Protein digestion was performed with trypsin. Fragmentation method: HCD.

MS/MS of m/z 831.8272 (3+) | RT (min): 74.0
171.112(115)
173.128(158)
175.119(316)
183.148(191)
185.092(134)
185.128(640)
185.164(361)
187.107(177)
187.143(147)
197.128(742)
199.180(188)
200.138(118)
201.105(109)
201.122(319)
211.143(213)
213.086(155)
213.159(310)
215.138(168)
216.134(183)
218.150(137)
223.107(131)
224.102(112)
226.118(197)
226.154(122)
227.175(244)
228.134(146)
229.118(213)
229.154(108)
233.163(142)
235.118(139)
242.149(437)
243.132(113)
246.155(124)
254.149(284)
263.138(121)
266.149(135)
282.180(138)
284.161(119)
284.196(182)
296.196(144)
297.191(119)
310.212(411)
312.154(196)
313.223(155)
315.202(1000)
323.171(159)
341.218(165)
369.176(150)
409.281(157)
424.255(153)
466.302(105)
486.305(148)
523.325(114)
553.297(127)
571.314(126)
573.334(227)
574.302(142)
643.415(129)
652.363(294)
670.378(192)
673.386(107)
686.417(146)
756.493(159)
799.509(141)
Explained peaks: y3 315.202, b2 185.128, b3 242.149, int PVL 310.212, y2-NH3 201.122, b7-H2O 652.363, int VGP 254.149, y5 573.334, b7 670.378, b4 341.218, int VPVL 409.281, a4 313.223, y4 486.305, y6 686.417, int VPV 296.196, y7 799.509, y2 218.150, int PVS-H2O 266.149, b6-H2O 553.297, b6 571.314, y3-H2O 297.191, int PVS 284.161, y2-H2O 200.138, int PVSYLL 673.386, int PVLVG 466.302
Best candidate: ALGVETVPVLVGPVSYLLLSK(+43.01)PAK
Match probability: 40%
Alternatives: anything else 60%
Neutral mass: 2492.460 Da